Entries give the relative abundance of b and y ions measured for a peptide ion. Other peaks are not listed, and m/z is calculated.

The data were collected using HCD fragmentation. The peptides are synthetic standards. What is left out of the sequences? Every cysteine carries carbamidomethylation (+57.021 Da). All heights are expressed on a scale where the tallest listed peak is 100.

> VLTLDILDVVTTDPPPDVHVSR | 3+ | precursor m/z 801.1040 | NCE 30
BEGIN PEAKS
175.119|7 (y1)
213.160|24 (b2)
314.207|9 (b3)
405.217|8 (y7²⁺)
453.743|22 (y8²⁺)
502.270|90 (y9²⁺)
597.347|12 (y5)
712.374|5 (y6)
809.426|17 (y7)
883.513|11 (b8)
906.479|19 (y8)
1003.532|100 (y9)
1095.076|7 (y20²⁺)
1118.559|8 (y10)
1320.654|7 (y12)
END PEAKS

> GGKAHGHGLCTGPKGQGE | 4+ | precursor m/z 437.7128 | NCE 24
BEGIN PEAKS
148.060|86 (y1)
205.082|56 (y2)
243.145|3 (b3)
272.481|6 (b9³⁺)
308.158|12 (y6²⁺)
314.182|5 (b4)
323.164|73 (b7²⁺)
325.824|21 (b10³⁺)
351.675|16 (b8²⁺)
359.507|11 (b11³⁺)
378.514|6 (b12³⁺)
387.193|3 (y8²⁺)
408.217|83 (b9²⁺)
433.203|10 (y13³⁺)
453.563|3 (b14³⁺)
472.570|35 (b15³⁺)
488.233|87 (b10²⁺)
508.263|7 (b6)
515.256|34 (b16³⁺)
518.257|4 (y5)
534.264|33 (b17³⁺)
538.756|26 (b11²⁺)
567.267|100 (b12²⁺)
615.310|41 (y6)
615.793|24 (b13²⁺)
645.322|7 (b7)
672.331|9 (y7)
679.841|8 (b14²⁺)
708.352|38 (b15²⁺)
773.379|3 (y8)
815.427|6 (b9)
1133.527|4 (b12)
END PEAKS

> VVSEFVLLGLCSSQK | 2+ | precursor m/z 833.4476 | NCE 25
BEGIN PEAKS
147.113|8 (y1)
199.144|9 (b2)
286.176|4 (b3)
362.203|6 (y3)
415.219|5 (b4)
449.235|12 (y4)
562.287|22 (b5)
609.266|12 (y5)
626.342|4 (y11²⁺)
661.356|12 (b6)
722.350|16 (y6)
774.440|19 (b7)
779.372|100 (y7)
887.524|14 (b8)
892.456|41 (y8)
1005.540|46 (y9)
1104.608|20 (y10)
1251.677|13 (y11)
1467.751|15 (y13)
END PEAKS

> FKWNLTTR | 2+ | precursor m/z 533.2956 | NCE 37
BEGIN PEAKS
175.119|8 (y1)
276.167|15 (y2)
276.171|15 (b2)
377.214|8 (y3)
395.714|1 (y6²⁺)
395.716|1 (b6²⁺)
459.761|12 (y7²⁺)
462.250|6 (b3)
490.298|9 (y4)
576.293|1 (b4)
604.341|35 (y5)
689.377|1 (b5)
790.421|100 (y6)
790.425|100 (b6)
918.516|3 (y7)
END PEAKS

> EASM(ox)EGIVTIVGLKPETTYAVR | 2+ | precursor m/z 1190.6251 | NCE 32
BEGIN PEAKS
175.119|15 (y1)
288.119|4 (b3)
435.154|5 (b4)
564.197|6 (b5)
609.336|3 (y5)
621.218|10 (b6)
667.377|4 (y12²⁺)
710.383|11 (y6)
734.303|17 (b7)
774.443|8 (y14²⁺)
823.977|14 (y15²⁺)
833.371|12 (b8)
839.426|3 (y7)
909.030|13 (y17²⁺)
934.419|7 (b9)
936.479|100 (y8)
973.552|5 (y18²⁺)
1047.069|3 (y19²⁺)
1064.573|41 (y9)
1090.585|4 (y20²⁺)
1126.104|4 (y21²⁺)
1146.571|4 (b11)
1177.658|13 (y10)
1234.679|84 (y11)
1316.677|2 (b13)
1333.747|79 (y12)
1446.832|26 (y13)
1547.879|62 (y14)
1646.948|37 (y15)
1760.032|4 (y16)
1817.053|7 (y17)
1946.096|5 (y18)
END PEAKS

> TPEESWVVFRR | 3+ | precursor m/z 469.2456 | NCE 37
BEGIN PEAKS
175.119|40 (y1)
199.108|32 (b2)
239.648|1 (y3²⁺)
289.182|4 (y4²⁺)
328.150|2 (b3)
331.220|1 (y2)
338.716|6 (y5²⁺)
431.756|9 (y6²⁺)
475.272|44 (y7²⁺)
478.288|7 (y3)
539.793|55 (y8²⁺)
577.357|12 (y4)
604.315|100 (y9²⁺)
652.841|25 (y10²⁺)
676.425|7 (y5)
862.505|3 (y6)
949.537|2 (y7)
END PEAKS

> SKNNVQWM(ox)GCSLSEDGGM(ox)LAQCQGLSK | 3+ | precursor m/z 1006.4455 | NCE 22
BEGIN PEAKS
147.113|2 (y1)
216.134|1 (b2)
234.145|10 (y2)
347.229|1 (y3)
404.250|8 (y4)
532.309|3 (y5)
543.289|4 (b5)
576.281|1 (y10²⁺)
604.792|1 (y11²⁺)
633.302|2 (y12²⁺)
671.347|7 (b6)
690.816|1 (y13²⁺)
692.340|10 (y6)
711.319|1 (b12²⁺)
754.835|1 (b13²⁺)
755.337|3 (y14²⁺)
798.853|4 (y15²⁺)
819.356|2 (b14²⁺)
820.398|14 (y7)
855.395|1 (y16²⁺)
857.426|4 (b7)
876.869|6 (b15²⁺)
891.435|15 (y8)
898.911|2 (y17²⁺)
905.380|2 (b16²⁺)
933.891|2 (b17²⁺)
1004.519|10 (y9)
1007.437|100 (y19²⁺)
1063.951|6 (b19²⁺)
1080.955|2 (y20²⁺)
1099.469|4 (b20²⁺)
1163.499|1 (b21²⁺)
1208.576|1 (y11)
1221.514|3 (b10)
1238.024|3 (y22²⁺)
1265.598|4 (y12)
1308.546|4 (b11)
1380.625|4 (y13)
1392.596|3 (b25²⁺)
1421.630|3 (b12)
1509.667|3 (y14)
1596.699|4 (y15)
END PEAKS

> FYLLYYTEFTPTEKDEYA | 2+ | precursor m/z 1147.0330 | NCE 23
BEGIN PEAKS
253.118|30 (y2)
311.139|33 (b2)
424.223|63 (b3)
537.307|26 (b4)
625.283|14 (y5)
700.370|36 (b5)
863.434|26 (b6)
935.425|16 (y15²⁺)
952.426|100 (y8)
956.456|10 (b15²⁺)
964.482|27 (b7)
1020.977|72 (b16²⁺)
1053.474|54 (y9)
1093.524|31 (b8)
1102.509|43 (b17²⁺)
1200.542|27 (y10)
1329.584|17 (y11)
1341.640|42 (b10)
1430.632|29 (y12)
1593.696|28 (y13)
1756.759|14 (y14)
1869.843|8 (y15)
END PEAKS

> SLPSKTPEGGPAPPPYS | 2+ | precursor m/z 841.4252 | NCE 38
BEGIN PEAKS
201.123|3 (b2)
269.113|9 (y2)
298.176|1 (b3)
366.166|32 (y3)
385.208|1 (b4)
463.219|100 (y4)
513.303|1 (b5)
560.271|49 (y5)
614.351|8 (b6)
631.309|1 (y6)
649.325|1 (y13²⁺)
711.404|1 (b7)
728.361|1 (y7)
785.383|1 (y8)
842.404|1 (y9)
954.489|1 (b10)
1068.500|1 (y11)
1122.579|2 (b12)
1219.632|1 (b13)
END PEAKS